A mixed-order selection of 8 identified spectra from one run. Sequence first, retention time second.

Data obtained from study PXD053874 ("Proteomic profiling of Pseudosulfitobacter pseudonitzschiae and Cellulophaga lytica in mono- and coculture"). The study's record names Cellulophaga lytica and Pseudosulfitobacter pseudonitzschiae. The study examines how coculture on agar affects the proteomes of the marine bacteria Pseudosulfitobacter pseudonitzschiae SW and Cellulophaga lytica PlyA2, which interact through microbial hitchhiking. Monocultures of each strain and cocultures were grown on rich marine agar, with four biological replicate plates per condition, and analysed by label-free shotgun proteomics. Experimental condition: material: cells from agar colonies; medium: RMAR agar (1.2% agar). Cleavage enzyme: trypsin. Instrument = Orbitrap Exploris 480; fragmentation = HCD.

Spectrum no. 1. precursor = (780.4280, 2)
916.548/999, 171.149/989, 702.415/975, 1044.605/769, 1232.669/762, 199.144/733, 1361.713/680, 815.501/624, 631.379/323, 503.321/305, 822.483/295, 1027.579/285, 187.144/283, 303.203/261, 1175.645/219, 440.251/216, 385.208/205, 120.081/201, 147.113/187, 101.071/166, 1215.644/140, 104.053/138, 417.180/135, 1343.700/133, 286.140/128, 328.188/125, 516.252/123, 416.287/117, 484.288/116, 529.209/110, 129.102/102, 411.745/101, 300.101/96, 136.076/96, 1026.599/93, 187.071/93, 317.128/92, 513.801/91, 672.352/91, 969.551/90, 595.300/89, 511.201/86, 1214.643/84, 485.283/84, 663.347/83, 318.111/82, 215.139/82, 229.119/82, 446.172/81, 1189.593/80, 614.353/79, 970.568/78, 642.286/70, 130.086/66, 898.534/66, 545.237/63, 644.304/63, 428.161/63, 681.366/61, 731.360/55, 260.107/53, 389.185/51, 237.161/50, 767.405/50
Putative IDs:
1) VVEGMQTLAQSLGVK | confident, 99%
Fragment annotation: y1 147.113; y3 303.203; y4 416.287; y5 503.321; y6 631.379; y7 702.415; y8 815.501; y9 916.548; y10 1044.605; y11 1175.645; y12 1232.669; y13 1361.713; y13²⁺ 681.366; b2 199.144; b3 328.188; b4 385.208; b5 516.252; b6 644.304; y1-H2O 129.102; y1-NH3 130.086; y6-NH3 614.353; y9-H2O 898.534; y10-H2O 1026.599; y10-NH3 1027.579; y10-H2O²⁺ 513.801; y12-NH3 1215.644; y13-H2O 1343.700; y13-H2O²⁺ 672.352; a2 171.149; int(EG) 187.071; int(VE) 229.119; int(MQ) 260.107; int(VEG) 286.140; int(EGM-H2O) 300.101; int(GMQ) 317.128; int(EGM) 318.111; int(VEGM) 417.180; int(EGMQ) 446.172; immonium Q 101.071; immonium M 104.053
Probably mixed in: TLQQYMDENGGMFPQLHISK [z=3] - b2 215.139; y4 484.288; y7 822.483; y8 969.551; y11 1214.643
Recorded at 36.8 min

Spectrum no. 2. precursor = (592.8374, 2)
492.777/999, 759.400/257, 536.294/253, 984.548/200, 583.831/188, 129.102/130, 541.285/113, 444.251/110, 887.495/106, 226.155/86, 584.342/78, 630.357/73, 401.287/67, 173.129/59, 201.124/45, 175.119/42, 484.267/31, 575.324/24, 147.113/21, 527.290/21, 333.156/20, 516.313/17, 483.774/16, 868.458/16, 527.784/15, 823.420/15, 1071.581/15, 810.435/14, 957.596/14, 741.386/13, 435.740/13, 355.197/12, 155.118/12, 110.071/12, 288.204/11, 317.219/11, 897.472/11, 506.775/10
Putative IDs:
1) LSPKENDLLR | confident, 99%
Fragment annotation: y1 175.119; y2 288.204; y3 401.287; y4 516.313; y5 630.357; y6 759.400; y7 887.495; y7²⁺ 444.251; y8 984.548; y8²⁺ 492.777; y9 1071.581; y9²⁺ 536.294; b2 201.124; b8 897.472; y6-H2O 741.386; y7-NH3²⁺ 435.740; y8-H2O²⁺ 483.774; y8-NH3²⁺ 484.267; y9-H2O²⁺ 527.290; y9-NH3²⁺ 527.784; a2 173.129; parent-H2O²⁺ 583.831; int(PK) 226.155; int(PKE) 355.197
Recorded at 17.6 min

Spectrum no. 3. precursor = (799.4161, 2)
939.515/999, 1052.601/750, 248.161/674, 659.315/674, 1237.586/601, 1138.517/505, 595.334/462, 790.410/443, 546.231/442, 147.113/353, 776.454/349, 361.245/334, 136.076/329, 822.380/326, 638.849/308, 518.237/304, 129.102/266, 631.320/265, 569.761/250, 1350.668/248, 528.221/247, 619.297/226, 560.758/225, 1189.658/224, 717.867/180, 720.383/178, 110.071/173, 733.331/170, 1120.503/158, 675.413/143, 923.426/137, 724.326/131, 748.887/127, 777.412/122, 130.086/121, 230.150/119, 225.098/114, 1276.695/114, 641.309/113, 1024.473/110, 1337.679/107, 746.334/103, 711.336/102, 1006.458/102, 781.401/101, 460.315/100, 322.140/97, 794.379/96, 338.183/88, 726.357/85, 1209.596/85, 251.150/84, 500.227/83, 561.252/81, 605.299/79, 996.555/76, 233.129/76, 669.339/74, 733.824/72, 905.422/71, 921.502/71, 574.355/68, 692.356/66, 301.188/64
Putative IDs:
1) TGYSHLYTTNVLTK | confident, 99%
Fragment annotation: y1 147.113; y2 248.161; y3 361.245; y4 460.315; y5 574.355; y7 776.454; y8 939.515; y9 1052.601; y10 1189.658; y10²⁺ 595.334; y11 1276.695; y11²⁺ 638.849; y12²⁺ 720.383; y13²⁺ 748.887; b3 322.140; b5 546.231; b6 659.315; b7 822.380; b8 923.426; b9 1024.473; b10 1138.517; b10²⁺ 569.761; b11 1237.586; b11²⁺ 619.297; b12 1350.668; b13²⁺ 726.357; y1-H2O 129.102; y1-NH3 130.086; y2-H2O 230.150; y8-H2O 921.502; b5-H2O 528.221; b6-H2O 641.309; b8-H2O 905.422; b9-H2O 1006.458; b10-H2O 1120.503; b10-H2O²⁺ 560.758; b10-NH3²⁺ 561.252; a5 518.237; a6 631.320; a7 794.379; a11 1209.596; parent-H2O²⁺ 790.410; int(SH) 225.098; int(HL) 251.150; int(SHL) 338.183; immonium H 110.071; immonium Y 136.076
Recorded at 24.0 min

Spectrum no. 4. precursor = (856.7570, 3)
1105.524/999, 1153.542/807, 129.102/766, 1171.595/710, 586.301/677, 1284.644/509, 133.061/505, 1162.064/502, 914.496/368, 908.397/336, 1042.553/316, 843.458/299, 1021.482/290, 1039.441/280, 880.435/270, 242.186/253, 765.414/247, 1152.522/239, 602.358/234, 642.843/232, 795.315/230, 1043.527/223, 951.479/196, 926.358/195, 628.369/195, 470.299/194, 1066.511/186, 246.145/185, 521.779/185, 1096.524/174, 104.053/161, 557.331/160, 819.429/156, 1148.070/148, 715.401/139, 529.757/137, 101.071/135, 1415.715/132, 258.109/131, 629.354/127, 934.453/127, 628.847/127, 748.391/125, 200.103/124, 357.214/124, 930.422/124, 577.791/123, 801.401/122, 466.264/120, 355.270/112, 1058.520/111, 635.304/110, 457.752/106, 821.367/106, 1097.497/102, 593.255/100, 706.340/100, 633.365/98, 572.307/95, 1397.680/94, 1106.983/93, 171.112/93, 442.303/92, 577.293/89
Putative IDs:
1) IKISDASQAQELMSDADYKDLIGG | confident, 99%
Fragment annotation: y2 133.061; y3 246.145; y6 602.358; y7 765.414; y8 880.435; y9 951.479; y10 1066.511; y11 1153.542; y13 1397.680; b2 242.186; b3 355.270; b4 442.303; b5 557.331; b6 628.369; b7 715.401; b8 843.458; b9 914.496; b9²⁺ 457.752; b10 1042.553; b10²⁺ 521.779; b11 1171.595; b11²⁺ 586.301; b12²⁺ 642.843; b13 1415.715; b20²⁺ 1105.524; b21²⁺ 1162.064; y7-NH3 748.391; y9-NH3 934.453; b11-H2O²⁺ 577.293; b11-NH3²⁺ 577.791; b20-H2O²⁺ 1096.524; int(IG) 171.112; int(QA) 200.103; int(QE) 258.109; int(KDL) 357.214; int(KDLI) 470.299; immonium Q 101.071; immonium M 104.053
Recorded at 36.6 min

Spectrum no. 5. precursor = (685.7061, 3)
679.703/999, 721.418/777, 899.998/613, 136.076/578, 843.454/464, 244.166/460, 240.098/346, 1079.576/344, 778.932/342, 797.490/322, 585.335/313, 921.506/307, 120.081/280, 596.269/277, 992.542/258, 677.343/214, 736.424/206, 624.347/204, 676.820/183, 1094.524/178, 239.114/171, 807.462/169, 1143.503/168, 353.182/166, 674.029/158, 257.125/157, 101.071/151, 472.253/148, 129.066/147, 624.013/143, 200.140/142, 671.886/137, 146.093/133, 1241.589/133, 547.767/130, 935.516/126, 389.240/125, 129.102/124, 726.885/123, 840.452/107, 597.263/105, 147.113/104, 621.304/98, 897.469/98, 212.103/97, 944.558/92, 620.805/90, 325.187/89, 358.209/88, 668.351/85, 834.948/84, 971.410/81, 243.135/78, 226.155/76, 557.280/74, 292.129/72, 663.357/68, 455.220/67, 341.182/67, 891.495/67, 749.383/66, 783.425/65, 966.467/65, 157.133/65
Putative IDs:
1) QQLEDVRNQFIVLNNPK | confident, 99%
Fragment annotation: y1 147.113; y2 244.166; y3 358.209; y4 472.253; y5 585.335; y7 797.490; y8 944.558; y11²⁺ 671.886; y12²⁺ 721.418; y13²⁺ 778.932; y14²⁺ 843.454; y15²⁺ 899.998; b2 257.125; y1-H2O 129.102; y2-H2O 226.155; y3-NH3 341.182; y14-NH3²⁺ 834.948; b2-H2O 239.114; b2-NH3 240.098; b3-NH3 353.182; b5-H2O 596.269; b8-NH3 966.467; b9-NH3 1094.524; b9-NH3²⁺ 547.767; b10-NH3 1241.589; b10-H2O²⁺ 620.805; b10-NH3²⁺ 621.304; b12-H2O²⁺ 726.885; b13-H2O²⁺ 783.425; b14-H2O²⁺ 840.452; b15-H2O²⁺ 897.469; a1 101.071; parent-H2O³⁺ 679.703; int(NP) 212.103; int(LE) 243.135; immonium F 120.081
Probably mixed in: AGYSANASFILEK [z=2] - b2 129.066; b3 292.129; y3 389.240; y6 736.424; y7 807.462; y8 921.506; y9 992.542; y10 1079.576
Recorded at 29.6 min

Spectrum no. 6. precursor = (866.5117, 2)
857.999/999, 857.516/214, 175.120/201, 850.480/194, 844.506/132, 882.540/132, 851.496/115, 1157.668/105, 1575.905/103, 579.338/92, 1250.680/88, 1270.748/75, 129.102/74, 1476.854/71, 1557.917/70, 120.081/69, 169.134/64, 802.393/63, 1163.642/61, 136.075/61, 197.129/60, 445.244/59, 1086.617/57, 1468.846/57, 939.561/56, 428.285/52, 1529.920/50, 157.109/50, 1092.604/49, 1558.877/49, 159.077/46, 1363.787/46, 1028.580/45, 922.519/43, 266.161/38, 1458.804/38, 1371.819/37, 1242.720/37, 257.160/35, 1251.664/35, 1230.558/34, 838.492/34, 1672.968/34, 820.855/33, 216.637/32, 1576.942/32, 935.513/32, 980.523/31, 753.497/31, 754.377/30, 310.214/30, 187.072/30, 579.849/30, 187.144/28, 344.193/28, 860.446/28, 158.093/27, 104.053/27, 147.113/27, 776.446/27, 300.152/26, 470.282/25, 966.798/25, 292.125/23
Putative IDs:
1) RVLLSALEGFAITSVR | confident, 99%
Fragment annotation: y1 175.120; y8 850.480; y10 1092.604; y11 1163.642; y12 1250.680; y14 1476.854; y15 1575.905; b7 753.497; b8 882.540; b9 939.561; b9²⁺ 470.282; b10 1086.617; b11 1157.668; b11²⁺ 579.338; b12 1270.748; b13 1371.819; b15 1557.917; y1-H2O 157.109; y1-NH3 158.093; y2-NH3 257.160; y3-NH3 344.193; y4-NH3 445.244; y15-NH3 1558.877; b9-NH3 922.519; parent-H2O²⁺ 857.516; parent-NH3²⁺ 857.999; int(SA) 159.077; int(EG) 187.072; immonium F 120.081
Recorded at 41.5 min

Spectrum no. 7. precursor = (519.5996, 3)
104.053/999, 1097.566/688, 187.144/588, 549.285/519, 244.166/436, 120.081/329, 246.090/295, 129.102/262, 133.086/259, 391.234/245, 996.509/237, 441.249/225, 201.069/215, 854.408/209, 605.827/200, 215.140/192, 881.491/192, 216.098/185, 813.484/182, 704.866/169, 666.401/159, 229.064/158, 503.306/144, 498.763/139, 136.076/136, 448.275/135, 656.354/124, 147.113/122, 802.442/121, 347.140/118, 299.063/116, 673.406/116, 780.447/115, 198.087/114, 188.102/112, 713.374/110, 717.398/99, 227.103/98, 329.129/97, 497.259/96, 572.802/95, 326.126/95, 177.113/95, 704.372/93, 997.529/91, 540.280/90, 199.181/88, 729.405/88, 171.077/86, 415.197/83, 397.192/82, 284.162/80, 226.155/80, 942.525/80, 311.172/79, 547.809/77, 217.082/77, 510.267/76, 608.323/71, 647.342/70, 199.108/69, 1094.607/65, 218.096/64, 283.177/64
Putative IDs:
1) MNTITDTNFKFPK | confident, 99%
Fragment annotation: y1 147.113; y2 244.166; y3 391.234; y5 666.401; y6 780.447; y7 881.491; y7²⁺ 441.249; y8 996.509; y8²⁺ 498.763; y9 1097.566; y9²⁺ 549.285; y10²⁺ 605.827; y11²⁺ 656.354; y12²⁺ 713.374; b2 246.090; b3 347.140; y1-H2O 129.102; y2-H2O 226.155; y9-H2O²⁺ 540.280; y11-H2O²⁺ 647.342; y12-H2O²⁺ 704.372; y12-NH3²⁺ 704.866; b2-NH3 229.064; b3-H2O 329.129; a2 218.096; int(TI-CO) 187.144; int(NT-CO) 188.102; int(NT-H2O) 198.087; int(TI) 215.140; int(NT) 216.098; int(TD) 217.082; immonium M 104.053; immonium F 120.081
Recorded at 28.1 min

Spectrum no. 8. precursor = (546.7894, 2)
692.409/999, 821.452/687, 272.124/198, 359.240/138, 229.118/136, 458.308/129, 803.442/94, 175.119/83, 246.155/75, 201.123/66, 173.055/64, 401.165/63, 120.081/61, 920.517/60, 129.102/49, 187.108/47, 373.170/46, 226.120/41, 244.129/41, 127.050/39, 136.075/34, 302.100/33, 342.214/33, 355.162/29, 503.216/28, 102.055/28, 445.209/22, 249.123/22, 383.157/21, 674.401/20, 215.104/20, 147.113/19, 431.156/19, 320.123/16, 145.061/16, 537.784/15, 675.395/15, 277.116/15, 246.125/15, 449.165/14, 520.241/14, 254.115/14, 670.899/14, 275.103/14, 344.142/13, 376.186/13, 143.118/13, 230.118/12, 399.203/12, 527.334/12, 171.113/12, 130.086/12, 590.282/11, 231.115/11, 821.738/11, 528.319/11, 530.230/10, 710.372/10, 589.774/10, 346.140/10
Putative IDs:
1) GDVEFSVLAR | confident, 99%
Fragment annotation: y1 175.119; y2 246.155; y3 359.240; y4 458.308; y6 692.409; y7 821.452; y8 920.517; b2 173.055; b3 272.124; b4 401.165; y3-NH3 342.214; y5-H2O 527.334; y5-NH3 528.319; y6-H2O 674.401; y7-H2O 803.442; b3-H2O 254.115; b4-H2O 383.157; b5-H2O 530.230; a2 145.061; a3 244.129; a4 373.170; parent-H2O²⁺ 537.784; int(SV) 187.108; int(VE-CO) 201.123; int(DV) 215.104; int(VE) 229.118; int(EF-CO) 249.123; int(EF) 277.116; int(VEF) 376.186; immonium E 102.055; immonium F 120.081
Recorded at 30.3 min